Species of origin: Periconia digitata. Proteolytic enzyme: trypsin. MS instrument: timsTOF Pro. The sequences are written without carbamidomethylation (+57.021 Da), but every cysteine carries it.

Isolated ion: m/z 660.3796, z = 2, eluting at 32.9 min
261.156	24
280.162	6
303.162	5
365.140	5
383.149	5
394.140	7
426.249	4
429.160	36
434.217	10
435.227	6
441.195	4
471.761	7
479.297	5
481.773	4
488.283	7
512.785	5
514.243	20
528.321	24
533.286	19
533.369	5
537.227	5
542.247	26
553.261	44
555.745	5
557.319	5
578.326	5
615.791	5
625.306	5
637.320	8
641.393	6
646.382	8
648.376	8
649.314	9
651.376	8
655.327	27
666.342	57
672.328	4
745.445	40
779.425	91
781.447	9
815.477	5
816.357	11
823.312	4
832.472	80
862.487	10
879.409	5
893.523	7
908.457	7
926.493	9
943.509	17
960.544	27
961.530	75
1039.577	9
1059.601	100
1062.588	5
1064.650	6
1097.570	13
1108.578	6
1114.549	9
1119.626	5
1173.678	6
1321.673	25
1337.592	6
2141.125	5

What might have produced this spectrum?
FLVQSVLVTADK 99%

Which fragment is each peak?
261.156  b2
434.217  y4
471.761  y9-H2O^2+
488.283  b4
533.286  y5
557.319  b5-H2O
578.326  y11-NH3^2+
646.382  y6
651.376  precursor-H2O^2+
745.445  y7
832.472  y8
943.509  y9-NH3
960.544  y9
1059.601  y10